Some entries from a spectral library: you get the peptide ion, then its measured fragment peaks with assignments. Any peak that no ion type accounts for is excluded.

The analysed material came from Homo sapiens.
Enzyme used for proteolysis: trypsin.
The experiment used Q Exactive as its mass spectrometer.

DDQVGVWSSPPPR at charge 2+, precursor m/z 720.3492
m/z:159.091 y:6.69 label:imm W
m/z:175.119 y:47.23 label:y1
m/z:272.172 y:8.46 label:y2
m/z:359.118 y:14.38 label:b3
m/z:466.276 y:30.81 label:y4
m/z:553.307 y:5.73 label:y5
m/z:614.273 y:6.61 label:b6
m/z:640.343 y:12.33 label:y6
m/z:711.331 y:11.95 label:precursor-H2O++
m/z:826.426 y:100.00 label:y7
m/z:982.504 y:85.34 label:y9
m/z:1081.570 y:7.83 label:y10
Match probability: 99%